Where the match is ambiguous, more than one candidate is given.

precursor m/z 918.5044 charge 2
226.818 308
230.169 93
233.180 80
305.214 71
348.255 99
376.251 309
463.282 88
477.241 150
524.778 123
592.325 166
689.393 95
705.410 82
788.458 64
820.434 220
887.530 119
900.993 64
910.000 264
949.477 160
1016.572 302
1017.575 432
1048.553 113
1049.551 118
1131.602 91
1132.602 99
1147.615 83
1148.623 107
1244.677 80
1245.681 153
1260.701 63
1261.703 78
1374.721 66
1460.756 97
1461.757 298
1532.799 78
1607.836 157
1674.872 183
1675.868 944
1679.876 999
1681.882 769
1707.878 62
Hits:
  [TMTpro]-ASEIDEVVLVGGSTR 99%
Calculated monoisotopic mass: 1834.9961 Da
Residues the ladder does not order: G11-R15
Explained peaks:
mz,ion
477.24,y5
689.39,y7 +LV
788.46,y8 +V
887.53,y9 +V
1016.57,y10 +E
1131.60,y11 +D
1244.68,y12 +I
1460.76,y14 +SE
376.25,b1 +[TMTpro]-A
463.28,b2 +S
592.33,b3 +E
705.41,b4 +I
820.43,b5 +D
949.48,b6 +E
1048.55,b7 +V
1147.62,b8 +V
1260.70,b9 +L
348.26,a1
305.21,whole tag
1049.55,b7 M+1
1132.60,y11 M+1
1148.62,b8 M+1
1261.70,b9 M+1

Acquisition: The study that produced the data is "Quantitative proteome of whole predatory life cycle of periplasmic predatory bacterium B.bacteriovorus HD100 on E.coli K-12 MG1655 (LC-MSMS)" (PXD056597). Origin (species): Bdellovibrio bacteriovorus HD100. Experimental condition: strain: HD100 and K-12 MG1655; material: cell pellet; genotype: wild type; medium: Ca/HEPES buffer. The digest was prepared with trypsin. Instrument for these spectra: Orbitrap Fusion Lumos.